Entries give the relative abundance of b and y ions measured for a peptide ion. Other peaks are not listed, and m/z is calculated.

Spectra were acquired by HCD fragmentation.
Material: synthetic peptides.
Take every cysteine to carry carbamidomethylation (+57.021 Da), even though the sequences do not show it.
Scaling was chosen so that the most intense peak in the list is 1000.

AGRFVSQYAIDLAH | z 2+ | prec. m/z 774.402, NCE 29
	156.08 / 1000 = y1
	227.11 / 350 = y2
	285.17 / 30 = b3
	340.20 / 130 = y3
	455.22 / 170 = y4
	490.75 / 130 = b9++
	531.30 / 50 = b5
	547.29 / 30 = b10++
	568.31 / 40 = y5
	604.81 / 170 = b11++
	618.34 / 10 = b6
	639.35 / 30 = y6
	661.35 / 20 = b12++
	696.87 / 20 = b13++
	746.39 / 70 = b7
	802.41 / 20 = y7
	909.46 / 70 = b8
	980.49 / 120 = b9
	1017.50 / 30 = y9
	1093.58 / 80 = b10
	1208.61 / 460 = b11
	1321.69 / 180 = b12
	1392.73 / 470 = b13

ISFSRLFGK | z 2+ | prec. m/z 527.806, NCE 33
	147.11 / 90 = y1
	201.12 / 150 = b2
	204.13 / 150 = y2
	351.20 / 60 = y3
	427.75 / 150 = y7++
	464.29 / 20 = y4
	471.26 / 390 = y8++
	591.32 / 70 = b5
	620.39 / 40 = y5
	704.41 / 50 = b6
	707.42 / 230 = y6
	851.48 / 100 = b7
	854.49 / 530 = y7
	908.50 / 90 = b8
	941.52 / 1000 = y8

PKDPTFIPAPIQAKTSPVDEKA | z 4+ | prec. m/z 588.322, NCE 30
	218.15 / 60 = y2
	226.15 / 20 = b2
	341.18 / 40 = b3
	343.68 / 70 = b6++
	347.19 / 100 = y3
	400.22 / 60 = b7++
	461.92 / 100 = y13+++
	517.95 / 270 = y15+++
	539.28 / 30 = b5
	555.65 / 10 = y16+++
	564.98 / 10 = b16+++
	587.31 / 30 = y11++
	589.33 / 100 = b11++
	643.85 / 20 = y12++
	653.36 / 30 = b12++
	658.34 / 70 = y6
	686.35 / 340 = b6
	692.38 / 540 = y13++
	727.90 / 110 = y14++
	745.37 / 30 = y7
	754.41 / 20 = b21+++
	776.42 / 1000 = y15++
	799.43 / 170 = b7
	832.96 / 20 = y16++
	846.42 / 40 = y8
	974.52 / 30 = y9
	1045.55 / 30 = y10
	1173.61 / 20 = y11
	1383.75 / 10 = y13

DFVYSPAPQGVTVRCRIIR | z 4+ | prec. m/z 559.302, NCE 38
	175.12 / 240 = y1
	263.10 / 700 = b2
	288.20 / 30 = y2
	362.17 / 140 = b3
	401.29 / 30 = y3
	485.62 / 1000 = y12+++
	509.30 / 200 = y13+++
	525.23 / 30 = b4
	537.32 / 40 = y8++
	541.65 / 550 = y14+++
	570.66 / 390 = y15+++
	615.37 / 140 = y10++
	625.01 / 90 = y16+++
	679.40 / 120 = y11++
	727.92 / 810 = y12++
	763.44 / 230 = y13++
	811.97 / 350 = y14++
	855.48 / 140 = y15++
	937.01 / 30 = y16++

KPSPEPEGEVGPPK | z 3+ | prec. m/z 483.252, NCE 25
	147.11 / 20 = y1
	157.10 / 20 = b3++
	199.62 / 20 = y4++
	205.62 / 10 = b4++
	226.15 / 160 = b2
	244.17 / 40 = y2
	249.16 / 80 = y5++
	270.14 / 40 = b5++
	313.19 / 40 = b3
	318.67 / 90 = b6++
	341.22 / 200 = y3
	342.19 / 60 = y7++
	383.19 / 110 = b7++
	398.24 / 480 = y4
	410.24 / 60 = b4
	411.70 / 50 = b8++
	455.24 / 800 = y9++
	476.22 / 130 = b9++
	497.31 / 320 = y5
	525.76 / 70 = b10++
	539.28 / 1000 = b5
	554.27 / 40 = b11++
	602.80 / 10 = b12++
	611.80 / 20 = y12++
	626.35 / 70 = y6
	636.34 / 30 = b6
	683.37 / 660 = y7
	765.38 / 140 = b7
	812.41 / 120 = y8
	822.40 / 70 = b8
	909.47 / 140 = y9
	951.44 / 170 = b9

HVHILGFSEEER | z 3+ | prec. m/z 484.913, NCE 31
	175.12 / 160 = y1
	187.60 / 50 = b3++
	237.13 / 130 = b2
	244.14 / 130 = b4++
	300.68 / 80 = b5++
	304.16 / 230 = y2
	325.14 / 20 = y5++
	329.20 / 210 = b6++
	374.19 / 730 = b3
	398.68 / 30 = y6++
	402.73 / 20 = b7++
	433.20 / 240 = y3
	446.25 / 10 = b8++
	487.28 / 510 = b4
	562.25 / 290 = y4
	600.36 / 50 = b5
	649.28 / 740 = y5
	657.38 / 190 = b6
	796.35 / 180 = y6
	804.45 / 30 = b7
	853.37 / 1000 = y7
	966.45 / 160 = y8
	1079.54 / 10 = y9

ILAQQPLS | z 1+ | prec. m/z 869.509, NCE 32
	219.13 / 340 = y2
	227.18 / 1000 = b2
	298.21 / 440 = b3
	316.19 / 920 = y3
	426.27 / 490 = b4
	444.25 / 200 = y4
	554.33 / 610 = b5
	572.30 / 30 = y5
	651.38 / 90 = b6
	764.47 / 50 = b7

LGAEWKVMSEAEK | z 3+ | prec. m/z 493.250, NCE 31
	147.11 / 190 = y1
	171.11 / 200 = b2
	242.15 / 50 = b3
	276.16 / 40 = y2
	347.19 / 80 = y3
	371.19 / 60 = b4
	461.24 / 70 = y8++
	476.24 / 30 = y4
	554.28 / 200 = y9++
	557.27 / 20 = b5
	563.27 / 160 = y5
	618.80 / 70 = y10++
	654.32 / 220 = y11++
	682.83 / 1000 = y12++
	685.37 / 40 = b6
	694.31 / 250 = y6
	784.44 / 40 = b7
	793.38 / 290 = y7
	921.47 / 150 = y8
	1107.55 / 60 = y9

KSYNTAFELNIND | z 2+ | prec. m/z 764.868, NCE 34
	134.04 / 120 = y1
	216.13 / 50 = b2
	248.09 / 1000 = y2
	333.17 / 40 = b6++
	361.17 / 140 = y3
	379.20 / 50 = b3
	406.70 / 30 = b7++
	471.22 / 80 = b8++
	475.21 / 40 = y4
	493.24 / 70 = b4
	527.76 / 30 = b9++
	588.30 / 30 = y5
	594.29 / 120 = b5
	641.33 / 110 = b11++
	665.33 / 380 = b6
	698.35 / 20 = b12++
	812.39 / 330 = b7
	941.44 / 650 = b8
	1036.49 / 70 = y9
	1054.52 / 450 = b9
	1150.54 / 60 = y10
	1168.56 / 440 = b10
	1281.65 / 60 = b11

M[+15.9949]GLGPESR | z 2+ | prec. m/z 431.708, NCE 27
	175.12 / 20 = y1
	205.06 / 250 = b2
	244.63 / 50 = y4++
	262.15 / 130 = y2
	273.14 / 30 = y5++
	318.15 / 360 = b3
	329.68 / 20 = y6++
	375.17 / 50 = b4
	391.19 / 30 = y3
	488.25 / 230 = y4
	545.27 / 1000 = y5
	658.35 / 160 = y6
	715.37 / 160 = y7

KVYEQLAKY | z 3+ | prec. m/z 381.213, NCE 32
	182.08 / 389 = y1
	228.17 / 222 = b2
	310.18 / 1000 = y2
	381.21 / 1000 = y3
	391.23 / 500 = b3
	494.30 / 167 = y4
	520.28 / 222 = b4
	648.34 / 111 = b5